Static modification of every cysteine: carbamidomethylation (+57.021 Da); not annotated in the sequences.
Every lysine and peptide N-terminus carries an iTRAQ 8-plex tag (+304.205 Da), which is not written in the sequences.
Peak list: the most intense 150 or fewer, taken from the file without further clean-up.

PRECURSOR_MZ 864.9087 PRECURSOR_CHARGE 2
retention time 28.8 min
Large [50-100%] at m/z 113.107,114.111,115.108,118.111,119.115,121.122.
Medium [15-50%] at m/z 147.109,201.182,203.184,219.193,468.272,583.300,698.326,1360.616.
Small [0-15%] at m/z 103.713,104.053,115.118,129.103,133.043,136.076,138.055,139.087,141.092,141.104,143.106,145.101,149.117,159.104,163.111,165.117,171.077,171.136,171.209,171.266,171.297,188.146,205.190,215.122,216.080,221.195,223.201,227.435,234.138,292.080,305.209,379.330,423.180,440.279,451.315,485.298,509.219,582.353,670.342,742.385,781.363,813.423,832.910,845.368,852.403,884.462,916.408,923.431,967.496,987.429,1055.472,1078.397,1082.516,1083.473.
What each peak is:
451.315  y1 +K
582.353  y2 +M
742.385  y3 +C
813.423  y4 +A
884.462  y5 +A
468.272  b1 +Y
583.300  b2 +D
698.326  b3 +D
845.368  b4 +M[+15.9949]
916.408  b5 +A
987.429  b6 +A
967.496  y6-CH4SO
1082.516  y7-CH4SO
781.363  b4-CH4SO
852.403  b5-CH4SO
923.431  b6-CH4SO
1083.473  b7-CH4SO
440.279  a1
670.342  a3
832.910  parent-CH4SO++
104.053  imm. M
133.043  imm. C(cam)
136.076  imm. Y
305.209  tag ion
113.107  tag reporter
114.111  tag reporter
115.108  tag reporter
115.118  tag reporter
118.111  tag reporter
119.115  tag reporter
121.122  tag reporter
Potential peptides:
* YDDM[+15.9949]AACMK - firm, 99%
Mods: oxidation on M4; Formula: C58[13C]14H117N17[15N]2O23S3; Monoisotopic mass: 1727.8142 Da; Precursor mass error: -6.6 ppm

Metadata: The sample is from Capra hircus. Sample conditions: strain: Anhui white goat; material: ovary; itraq mix: prepubertal and pubertal ovaries. Digestion protease: trypsin. Instrument = Q Exactive HF.